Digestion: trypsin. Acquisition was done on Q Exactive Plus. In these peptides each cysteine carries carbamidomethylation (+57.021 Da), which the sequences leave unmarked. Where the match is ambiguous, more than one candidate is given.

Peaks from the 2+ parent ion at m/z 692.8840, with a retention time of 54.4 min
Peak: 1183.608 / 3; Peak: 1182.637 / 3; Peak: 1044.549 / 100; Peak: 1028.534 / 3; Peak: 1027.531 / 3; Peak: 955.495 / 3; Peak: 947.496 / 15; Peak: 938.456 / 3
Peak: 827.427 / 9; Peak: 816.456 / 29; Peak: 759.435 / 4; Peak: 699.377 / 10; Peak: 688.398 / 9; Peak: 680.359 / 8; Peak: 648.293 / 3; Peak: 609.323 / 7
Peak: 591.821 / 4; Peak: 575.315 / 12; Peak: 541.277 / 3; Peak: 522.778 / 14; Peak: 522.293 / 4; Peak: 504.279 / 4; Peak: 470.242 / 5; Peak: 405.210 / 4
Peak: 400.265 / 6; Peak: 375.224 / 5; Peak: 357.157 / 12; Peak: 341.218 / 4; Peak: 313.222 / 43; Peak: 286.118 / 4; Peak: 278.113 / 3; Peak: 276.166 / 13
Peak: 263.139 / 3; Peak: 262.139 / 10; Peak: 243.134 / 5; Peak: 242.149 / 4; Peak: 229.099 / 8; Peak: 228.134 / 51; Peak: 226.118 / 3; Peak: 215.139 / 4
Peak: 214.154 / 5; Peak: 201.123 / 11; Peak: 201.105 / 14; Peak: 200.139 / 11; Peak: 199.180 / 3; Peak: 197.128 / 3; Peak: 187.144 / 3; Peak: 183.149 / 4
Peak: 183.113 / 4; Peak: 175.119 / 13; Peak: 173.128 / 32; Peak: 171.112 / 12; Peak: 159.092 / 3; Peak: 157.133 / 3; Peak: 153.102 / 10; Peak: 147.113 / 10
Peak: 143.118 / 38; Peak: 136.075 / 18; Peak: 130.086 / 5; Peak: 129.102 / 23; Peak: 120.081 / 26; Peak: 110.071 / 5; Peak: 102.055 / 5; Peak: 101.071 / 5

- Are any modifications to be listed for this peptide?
  No.

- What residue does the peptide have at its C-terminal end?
  R, arginine.

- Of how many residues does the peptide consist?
  14 amino acid residues.

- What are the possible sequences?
  1. LGGIPMGAIAVETR 99%

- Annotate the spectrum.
  175.119 -> y1, 276.166 -> y2, 405.210 -> y3, 504.279 -> y4, 575.315 -> y5, 688.398 -> y6, 759.435 -> y7, 816.456 -> y8, 947.496 -> y9, 1044.549 -> y10, 522.778 -> y10 2+, 171.112 -> b2, 228.134 -> b3, 341.218 -> b4, 1027.531 -> y10-NH3, 153.102 -> b2-H2O, 143.118 -> a2, 200.139 -> a3, 313.222 -> a4, 201.105 -> internal PM-CO, 229.099 -> internal PM, 242.149 -> internal GAI, 357.157 -> internal PMGA, 470.242 -> internal PMGAI, 541.277 -> internal PMGAIA, 102.055 -> imm E, 1028.534 -> y10-NH3 isotope
Likely co-fragmented peptide: SLNNQFASFIDK, 2+, precursor 692.35. Ions: 147.113 -> y1, 201.123 -> b2, 262.139 -> y2, 375.224 -> y3, 522.293 -> y4, 609.323 -> y5, 680.359 -> y6, 827.427 -> y7